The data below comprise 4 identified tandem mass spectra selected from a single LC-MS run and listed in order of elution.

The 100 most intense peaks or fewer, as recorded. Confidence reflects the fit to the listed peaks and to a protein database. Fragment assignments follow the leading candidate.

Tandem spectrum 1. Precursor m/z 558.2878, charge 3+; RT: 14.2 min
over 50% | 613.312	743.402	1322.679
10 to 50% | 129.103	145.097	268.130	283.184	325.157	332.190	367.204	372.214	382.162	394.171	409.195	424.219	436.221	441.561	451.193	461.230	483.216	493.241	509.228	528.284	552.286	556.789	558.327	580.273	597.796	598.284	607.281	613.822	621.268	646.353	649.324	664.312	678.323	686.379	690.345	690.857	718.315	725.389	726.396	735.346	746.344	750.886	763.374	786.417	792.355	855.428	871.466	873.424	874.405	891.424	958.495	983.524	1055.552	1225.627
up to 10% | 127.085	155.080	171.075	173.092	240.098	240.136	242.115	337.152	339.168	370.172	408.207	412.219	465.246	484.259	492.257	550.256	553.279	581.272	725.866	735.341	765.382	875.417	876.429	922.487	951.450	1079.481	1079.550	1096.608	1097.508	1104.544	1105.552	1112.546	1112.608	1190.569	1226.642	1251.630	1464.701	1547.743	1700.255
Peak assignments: 129.103 y1-H2O, 145.097 a2, 155.080 b2-H2O, 173.092 b2, 465.246 b8-H2O++, 492.257 y8++, 552.286 precursor-H2O+++, 580.273 y5-H2O, 581.272 y5-H2O iso1, 598.284 y5, 613.822 y10-NH3++, 686.379 y11++, 690.345 b6, 726.396 y6, 750.886 y12++, 786.417 y13++, 855.428 y7, 983.524 y8, 1096.608 y9
Best hit: TAEQFIKEKNYSSK, confident, 99%
PTMs: none | Formula: C74H117N19O25 | Calculated monoisotopic mass: 1671.8468 Da | Stretches of unproven order: Q4-F5, N10-K14

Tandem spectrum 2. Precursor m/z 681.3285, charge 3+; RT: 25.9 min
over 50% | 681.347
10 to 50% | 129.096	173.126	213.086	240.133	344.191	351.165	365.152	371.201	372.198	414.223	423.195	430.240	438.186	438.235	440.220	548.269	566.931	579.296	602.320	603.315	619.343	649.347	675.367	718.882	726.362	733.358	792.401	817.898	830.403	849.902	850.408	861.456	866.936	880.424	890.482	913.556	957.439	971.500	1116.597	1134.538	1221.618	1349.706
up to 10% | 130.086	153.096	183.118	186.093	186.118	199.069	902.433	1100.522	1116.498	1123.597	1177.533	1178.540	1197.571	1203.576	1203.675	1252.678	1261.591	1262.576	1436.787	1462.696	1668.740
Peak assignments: 130.086 y1-NH3, 213.086 b2-H2O, 438.235 y4, 675.367 y12++, 718.882 y13++, 792.401 y14++, 849.902 y15++, 850.408 y15++ iso1, 890.482 y8-H2O, 1116.498 b10-H2O, 1123.597 y10, 1252.678 y11, 1262.576 b11, 1349.706 y12
Best hit: (+42.01)-TSLDM(+15.99)SPESKKQVDGFSK, probable, 90%
PTMs: acetylation on the N-terminus and oxidation on M5 | Formula: C86H140N22O33S | Calculated monoisotopic mass: 2040.9674 Da | Stretches of unproven order: T1-L3, S9-K11, Q12-D14, G15-K18

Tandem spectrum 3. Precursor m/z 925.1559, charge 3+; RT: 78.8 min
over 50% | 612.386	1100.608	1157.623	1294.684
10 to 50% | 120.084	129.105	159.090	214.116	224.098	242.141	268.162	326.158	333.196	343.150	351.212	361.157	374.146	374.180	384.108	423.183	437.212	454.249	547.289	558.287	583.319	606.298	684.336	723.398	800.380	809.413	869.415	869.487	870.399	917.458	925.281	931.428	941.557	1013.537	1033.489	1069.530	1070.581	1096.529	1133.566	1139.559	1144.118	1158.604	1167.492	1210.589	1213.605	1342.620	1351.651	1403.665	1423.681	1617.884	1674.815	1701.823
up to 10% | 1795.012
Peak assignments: 214.116 b2, 361.157 C(+57.02)IS internal, 374.146 b3, 612.386 y5, 941.557 y8, 1070.581 y9, 1100.608 y20++, 1139.559 b11-NH3, 1144.118 y21++, 1157.623 y10, 1294.684 y11, 1617.884 y14
Best hit: VNC(+57.02)ISPGIVDTPLIHSESLEPLVQR, probable, 90%
PTMs: carbamidomethylation on C3 | Formula: C121H201N33O39S | Calculated monoisotopic mass: 2772.4480 Da | Stretches of unproven order: V1-N2, P6-T11, P12-I14, S18-E20, P21-R25

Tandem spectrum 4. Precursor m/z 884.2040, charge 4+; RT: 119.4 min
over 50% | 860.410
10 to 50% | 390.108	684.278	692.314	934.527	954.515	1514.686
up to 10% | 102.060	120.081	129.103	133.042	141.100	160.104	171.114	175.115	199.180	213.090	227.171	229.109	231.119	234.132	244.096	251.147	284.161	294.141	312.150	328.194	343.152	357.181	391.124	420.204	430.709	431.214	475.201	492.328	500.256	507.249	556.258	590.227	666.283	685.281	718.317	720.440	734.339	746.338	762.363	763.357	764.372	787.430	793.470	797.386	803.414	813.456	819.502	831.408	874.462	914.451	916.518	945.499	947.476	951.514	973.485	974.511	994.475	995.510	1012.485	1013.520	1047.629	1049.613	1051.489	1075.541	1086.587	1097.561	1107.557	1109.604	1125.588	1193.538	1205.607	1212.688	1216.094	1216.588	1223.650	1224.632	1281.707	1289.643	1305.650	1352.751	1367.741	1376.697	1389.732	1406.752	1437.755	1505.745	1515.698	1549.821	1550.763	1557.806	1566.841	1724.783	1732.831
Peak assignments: 129.103 y1-H2O, 133.042 imm(C(cam)), 213.090 b2, 284.161 a3, 294.141 b3-H2O, 312.150 b3, 390.108 C(+57.02)ND internal, 420.204 y4, 430.709 y9++, 492.328 KHLI internal, 507.249 y5, 666.283 b6-H2O, 684.278 b6, 685.281 b6 iso1, 692.314 y7, 746.338 y8-NH3, 763.357 y8, 860.410 y9, 945.499 y18-NH3++, 973.485 y10, 994.475 b9-H2O, 1012.485 b9, 1086.587 y11, 1107.557 b10-H2O, 1125.588 b10, 1205.607 y12-H2O, 1216.094 b21-NH3++, 1216.588 b21-NH3++ iso1, 1223.650 y12, 1224.632 b21++, 1505.745 b27-NH3++, 1514.686 b13, 1515.698 b13 iso1, 1557.806 b28++
Best hit: (-17.03)-QTVENELKSIC(+57.02)NDILDVLDKHLIPAANSGESK, probable, 90%
PTMs: cyclisation to pyroglutamate on the N-terminus and carbamidomethylation on C11 | Formula: C151H249N41O54S | Calculated monoisotopic mass: 3532.7719 Da | Stretches of unproven order: Q1-T2, E4-E6, L7-S9, C11-D13, I14-K20, A26-N27, G29-K32

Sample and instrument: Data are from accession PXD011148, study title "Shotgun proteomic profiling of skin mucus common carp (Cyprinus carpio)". Material from Cyprinus carpio was analysed. Sample details: material: skin mucus; treatment: non-exposed control; group: non-exposed control. Digestion protease: trypsin. Source instrument: TripleTOF 5600.